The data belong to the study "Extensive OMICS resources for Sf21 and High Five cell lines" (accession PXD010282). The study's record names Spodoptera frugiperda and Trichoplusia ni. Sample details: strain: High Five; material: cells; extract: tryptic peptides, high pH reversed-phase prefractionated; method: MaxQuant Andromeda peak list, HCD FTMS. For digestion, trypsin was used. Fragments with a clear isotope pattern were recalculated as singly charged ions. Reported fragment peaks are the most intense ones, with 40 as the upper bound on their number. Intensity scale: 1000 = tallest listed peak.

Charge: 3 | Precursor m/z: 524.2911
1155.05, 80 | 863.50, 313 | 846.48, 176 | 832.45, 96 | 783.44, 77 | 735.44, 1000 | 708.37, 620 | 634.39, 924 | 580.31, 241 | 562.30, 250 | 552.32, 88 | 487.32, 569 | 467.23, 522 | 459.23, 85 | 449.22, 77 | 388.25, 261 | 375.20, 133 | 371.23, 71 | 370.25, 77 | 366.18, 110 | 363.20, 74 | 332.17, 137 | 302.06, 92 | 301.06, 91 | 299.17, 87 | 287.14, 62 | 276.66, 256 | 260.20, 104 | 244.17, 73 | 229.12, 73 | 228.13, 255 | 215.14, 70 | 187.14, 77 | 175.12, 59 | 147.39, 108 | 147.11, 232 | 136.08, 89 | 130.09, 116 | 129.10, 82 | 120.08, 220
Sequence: LDHTLQQTFVQIK
Match confidence: very high
Runners-up: n/a
PTMs: none; Theoretical neutral mass: 1569.8515 Da; Backbone bonds with an ion: 11 of 12; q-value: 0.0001; Protein match: hydroxymethylbilane synthase (LOC113505143, A0A7E5WRT1); Taxon: Trichoplusia ni; Residues the ladder does not order: L1-D2
Fragment matches:
y1: 147.11
y2: 260.20
y3: 388.25
y4: 487.32
y4²⁺: 244.17
y5: 634.39
y6: 735.44
y7: 863.50
b2: 229.12
b3: 366.18
b4: 467.23
b5: 580.31
b6: 708.37
y1-H2O: 129.10
y1-NH3: 130.09
y3-H2O: 370.25
y3-NH3: 371.23
y7-NH3: 846.48
b4-H2O: 449.22
b5-H2O: 562.30
int TL-CO: 187.14
int TL: 215.14
int VQ: 228.13
int FVQ: 375.20
imm. F: 120.08